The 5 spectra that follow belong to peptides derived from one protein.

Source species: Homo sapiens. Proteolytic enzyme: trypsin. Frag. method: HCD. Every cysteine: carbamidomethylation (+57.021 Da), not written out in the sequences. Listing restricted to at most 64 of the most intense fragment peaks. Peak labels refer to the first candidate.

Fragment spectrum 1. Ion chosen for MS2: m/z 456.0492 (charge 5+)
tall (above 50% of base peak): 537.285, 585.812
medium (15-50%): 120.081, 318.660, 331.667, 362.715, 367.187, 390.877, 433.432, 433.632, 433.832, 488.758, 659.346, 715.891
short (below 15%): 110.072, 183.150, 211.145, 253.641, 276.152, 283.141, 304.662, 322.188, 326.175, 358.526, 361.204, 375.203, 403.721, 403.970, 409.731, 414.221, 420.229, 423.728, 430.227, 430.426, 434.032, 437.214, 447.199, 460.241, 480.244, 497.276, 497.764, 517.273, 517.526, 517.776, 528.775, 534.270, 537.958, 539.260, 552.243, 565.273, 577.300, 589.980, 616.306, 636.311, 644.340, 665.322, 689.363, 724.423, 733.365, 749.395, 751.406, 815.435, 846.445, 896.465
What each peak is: 724.423 (y_6), 362.715 (y_6 2+), 420.229 (y_7 2+ +D), 488.758 (y_8 2+ +H), 326.175 (y_8 3+), 537.285 (y_9 2+ +P), 358.526 (y_9 3+), 585.812 (y_10 2+ +P), 390.877 (y_10 3+), 659.346 (y_11 2+ +F), 715.891 (y_12 2+ +L), 751.406 (y_13 2+ +A), 815.435 (y_14 2+ +Q), 689.363 (y_18 3+), 433.432 (y_19 5+ +P), 211.145 (b_2 +IP), 846.445 (b_8), 423.728 (b_8 2+), 480.244 (y_8-NH3 2+), 528.775 (y_9-NH3 2+), 577.300 (y_10-NH3 2+), 183.150 (a_2), 437.214 (internal-PTTH), 447.199 (internal-PPHD), 534.270 (internal-PPTTH), 565.273 (internal-PTTHQ), 636.311 (internal-PTTHQA), 110.072 (immonium H), 120.081 (immonium F), 433.632 (y_19 5+ isotope), 433.832 (y_19 5+ 2nd isotope), 434.032 (y_19 5+ 3rd isotope)
Candidate sequences:
- IPPTTHQALFPPHDARPQPR, almost certain, 99%

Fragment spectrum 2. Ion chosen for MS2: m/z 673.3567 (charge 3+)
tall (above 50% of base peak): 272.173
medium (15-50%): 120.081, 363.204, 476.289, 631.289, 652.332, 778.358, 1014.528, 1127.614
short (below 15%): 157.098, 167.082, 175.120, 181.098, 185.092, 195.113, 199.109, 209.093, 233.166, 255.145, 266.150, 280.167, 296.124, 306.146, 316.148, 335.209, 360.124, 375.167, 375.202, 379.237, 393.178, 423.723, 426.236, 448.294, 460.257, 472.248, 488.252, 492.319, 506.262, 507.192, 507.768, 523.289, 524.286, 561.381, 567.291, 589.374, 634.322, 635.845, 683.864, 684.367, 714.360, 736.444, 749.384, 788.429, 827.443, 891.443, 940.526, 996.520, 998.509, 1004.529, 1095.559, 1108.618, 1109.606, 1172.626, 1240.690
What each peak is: 175.120 (y_1 +R), 272.173 (y_2 +P), 631.289 (y_5 +PM[+15.9949]D), 316.148 (y_5 2+), 778.358 (y_6 +F), 891.443 (y_7 +L), 1004.529 (y_8 +L), 1172.626 (y_10 +PA), 683.864 (y_12 2+ +PP), 652.332 (b_6), 749.384 (b_7 +P), 1014.528 (b_10 +PPA), 1127.614 (b_11 +L), 1240.690 (b_12 +L), 255.145 (y_2-NH3), 567.291 (y_5-CH4SO), 714.360 (y_6-CH4SO), 827.443 (y_7-CH4SO), 940.526 (y_8-CH4SO), 1108.618 (y_10-CH4SO), 209.093 (b_2-H2O), 306.146 (b_3-H2O), 393.178 (b_4-H2O), 506.262 (b_5-H2O), 634.322 (b_6-H2O), 996.520 (b_10-H2O), 1109.606 (b_11-H2O), 199.109 (a_2), 157.098 (internal-PS-CO), 167.082 (internal-PS-H2O), 185.092 (internal-PS), 195.113 (internal-PP), 266.150 (internal-PPA), 360.124 (internal-PM[+15.9949]D), 363.204 (internal-PPPA), 379.237 (internal-PPAL), 426.236 (internal-PSLQ), 476.289 (internal-PPPAL), 492.319 (internal-PPALL), 507.192 (internal-FPM[+15.9949]D), 523.289 (internal-PPSLQ), 589.374 (internal-PPPALL), 120.081 (immonium F), 684.367 (y_12 2+ isotope)
Candidate sequences:
- EPPSLQPPPALLFPM[+15.9949]DPR, almost certain, 99%

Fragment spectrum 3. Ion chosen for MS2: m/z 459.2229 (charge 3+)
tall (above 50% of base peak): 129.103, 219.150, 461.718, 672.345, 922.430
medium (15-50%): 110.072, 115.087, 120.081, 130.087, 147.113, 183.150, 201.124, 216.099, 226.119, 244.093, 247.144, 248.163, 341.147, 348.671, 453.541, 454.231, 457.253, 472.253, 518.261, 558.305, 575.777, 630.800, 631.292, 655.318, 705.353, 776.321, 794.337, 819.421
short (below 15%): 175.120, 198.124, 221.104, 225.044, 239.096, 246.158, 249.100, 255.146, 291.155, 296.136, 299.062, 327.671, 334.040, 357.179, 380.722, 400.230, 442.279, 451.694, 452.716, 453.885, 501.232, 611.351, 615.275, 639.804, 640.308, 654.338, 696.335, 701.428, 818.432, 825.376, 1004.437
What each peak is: 147.113 (y_1 +K), 291.155 (y_4 2+ +RYD), 696.335 (y_5 +D), 348.671 (y_5 2+), 825.376 (y_6 +E), 922.430 (y_7 +P), 461.718 (y_7 2+), 518.261 (y_8 2+ +L), 575.777 (y_9 2+ +D), 639.804 (y_10 2+ +Q), 226.119 (b_2 +PQ), 341.147 (b_3 +D), 454.231 (b_4 +L), 615.275 (b_10 2+), 129.103 (y_1-H2O), 130.087 (y_1-NH3), 452.716 (y_7-H2O 2+), 630.800 (y_10-H2O 2+), 631.292 (y_10-NH3 2+), 198.124 (a_2), 357.179 (internal-QDL), 776.321 (internal-PEDRYD), 640.308 (y_10 2+ isotope)
Candidate sequences:
- PQDLPEDRYDK, almost certain, 99%

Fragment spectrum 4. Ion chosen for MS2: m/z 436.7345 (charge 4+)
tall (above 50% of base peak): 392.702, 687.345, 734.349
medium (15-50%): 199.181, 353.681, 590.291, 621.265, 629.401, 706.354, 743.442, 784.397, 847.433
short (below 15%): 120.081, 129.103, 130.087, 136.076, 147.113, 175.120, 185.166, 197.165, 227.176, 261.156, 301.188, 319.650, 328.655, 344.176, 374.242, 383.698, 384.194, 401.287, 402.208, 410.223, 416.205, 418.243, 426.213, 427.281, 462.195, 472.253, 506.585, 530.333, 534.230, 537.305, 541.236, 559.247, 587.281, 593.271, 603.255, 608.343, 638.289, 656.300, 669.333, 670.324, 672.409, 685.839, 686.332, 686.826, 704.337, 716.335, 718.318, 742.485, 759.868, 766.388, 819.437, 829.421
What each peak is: 147.113 (y_1 +K), 418.243 (y_3 +RD), 590.291 (y_5 +GD), 687.345 (y_6 +P), 344.176 (y_6 2+), 784.397 (y_7 +P), 392.702 (y_7 2+), 685.839 (y_12 2+), 506.585 (y_13 3+ +F), 227.176 (b_2 +LI), 374.242 (b_3 +F), 847.433 (b_7), 129.103 (y_1-H2O), 130.087 (y_1-NH3), 669.333 (y_6-H2O), 670.324 (y_6-NH3), 766.388 (y_7-H2O), 383.698 (y_7-H2O 2+), 829.421 (b_7-H2O), 472.253 (b_8-NH3 2+), 199.181 (a_2), 819.437 (a_7), 426.213 (internal-PGDR), 534.230 (internal-FDRD), 541.236 (internal-PGDRD), 638.289 (internal-PPGDRD), 120.081 (immonium F)
Candidate sequences:
- LIFDRDSLPPGDRDK, almost certain, 99%

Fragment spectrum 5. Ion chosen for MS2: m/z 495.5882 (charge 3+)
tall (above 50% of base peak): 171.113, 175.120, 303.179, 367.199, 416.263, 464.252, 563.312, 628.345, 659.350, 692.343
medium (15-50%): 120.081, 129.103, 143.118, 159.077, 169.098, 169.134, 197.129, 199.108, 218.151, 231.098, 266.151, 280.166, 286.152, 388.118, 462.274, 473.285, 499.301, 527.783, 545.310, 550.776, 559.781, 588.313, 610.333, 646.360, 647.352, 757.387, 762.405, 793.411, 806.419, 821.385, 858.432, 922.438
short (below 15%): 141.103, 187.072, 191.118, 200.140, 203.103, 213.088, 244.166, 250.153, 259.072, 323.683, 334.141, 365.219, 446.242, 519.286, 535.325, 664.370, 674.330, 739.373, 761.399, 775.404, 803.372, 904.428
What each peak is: 175.120 (y_1 +R), 303.179 (y_2 +Q), 416.263 (y_3 +L), 692.343 (y_5 +EM[+15.9949]), 821.385 (y_6 +E), 559.781 (y_9 2+ +PVT), 199.108 (b_2 +TP), 367.199 (b_4 +PA), 464.252 (b_5 +P), 664.370 (b_7 +VT), 793.411 (b_8 +E), 286.152 (y_2-NH3), 499.301 (y_4-CH4SO), 628.345 (y_5-CH4SO), 674.330 (y_5-H2O), 757.387 (y_6-CH4SO), 803.372 (y_6-H2O), 858.432 (y_7-CH4SO), 527.783 (y_9-CH4SO 2+), 550.776 (y_9-H2O 2+), 446.242 (b_5-H2O), 545.310 (b_6-H2O), 646.360 (b_7-H2O), 775.404 (b_8-H2O), 171.113 (a_2), 141.103 (internal-PA-CO), 169.098 (internal-PA), 169.134 (internal-PV-CO), 197.129 (internal-PV), 203.103 (internal-TE-CO), 213.088 (internal-TE-H2O), 231.098 (internal-TE), 266.151 (internal-PPA), 365.219 (internal-PAPV), 462.274 (internal-PPAPV)
Candidate sequences:
- TPPAPVTEEM[+15.9949]LQR, almost certain, 98%

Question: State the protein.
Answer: Stabilizer of axonemal microtubules 5 (SAXO5, Q8NA69).

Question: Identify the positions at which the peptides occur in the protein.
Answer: EPPSLQPPPALLFPMDPR (55-72), LIFDRDSLPPGDRDK (150-164), IPPTTHQALFPPHDARPQPR (167-186), PQDLPEDRYDK (254-264), TPPAPVTEEMLQR (419-431).

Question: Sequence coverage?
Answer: covered=77; length=505 residues; coverage=15%